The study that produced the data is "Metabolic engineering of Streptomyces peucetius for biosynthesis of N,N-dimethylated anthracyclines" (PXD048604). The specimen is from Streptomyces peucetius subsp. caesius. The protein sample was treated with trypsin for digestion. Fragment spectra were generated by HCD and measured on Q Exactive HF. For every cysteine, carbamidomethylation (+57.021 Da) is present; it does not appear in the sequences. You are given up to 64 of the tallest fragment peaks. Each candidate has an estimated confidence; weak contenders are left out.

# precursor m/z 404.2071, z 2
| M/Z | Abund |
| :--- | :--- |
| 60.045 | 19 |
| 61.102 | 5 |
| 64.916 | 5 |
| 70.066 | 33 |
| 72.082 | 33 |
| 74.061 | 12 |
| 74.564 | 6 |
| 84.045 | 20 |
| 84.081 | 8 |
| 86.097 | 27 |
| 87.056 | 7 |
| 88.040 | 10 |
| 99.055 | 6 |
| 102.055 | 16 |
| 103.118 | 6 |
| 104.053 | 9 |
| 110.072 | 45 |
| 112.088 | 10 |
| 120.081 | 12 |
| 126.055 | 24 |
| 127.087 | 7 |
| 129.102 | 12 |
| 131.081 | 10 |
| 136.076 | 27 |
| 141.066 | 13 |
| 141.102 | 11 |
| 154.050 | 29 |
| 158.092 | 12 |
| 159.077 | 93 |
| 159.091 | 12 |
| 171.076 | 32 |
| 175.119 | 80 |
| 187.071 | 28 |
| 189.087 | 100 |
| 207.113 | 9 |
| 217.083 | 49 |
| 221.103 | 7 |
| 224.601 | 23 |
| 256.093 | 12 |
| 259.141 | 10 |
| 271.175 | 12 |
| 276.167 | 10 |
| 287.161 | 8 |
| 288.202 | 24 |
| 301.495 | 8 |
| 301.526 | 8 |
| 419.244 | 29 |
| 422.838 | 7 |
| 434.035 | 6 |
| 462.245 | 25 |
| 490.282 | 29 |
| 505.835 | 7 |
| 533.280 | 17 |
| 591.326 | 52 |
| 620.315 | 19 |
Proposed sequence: SETAMLR
Conf.: 0.99
Lower-ranked matches: nothing close
Modified residues: none
Chemical formula: C32H58N10O12S
Theoretical neutral mass: 806.3956 Da
Explained intensity: 44%
Cleavages seen: 5 of 6
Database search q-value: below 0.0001
Order not shown by the fragments: S1-E2
Fragment annotation: 189.087 a2, 175.119 y1, 591.326 y5, 217.083 b2, 419.244 y3, 490.282 y4, 86.097 imm. L/I, 288.202 y2, 84.045 imm. E-H2O, 60.045 a1, 102.055 imm. E, 158.092 y1-NH3, 74.061 imm. T, 271.175 y2-NH3, 112.088 imm. R-NH3, 104.053 imm. M, 287.161 y5-H2O^2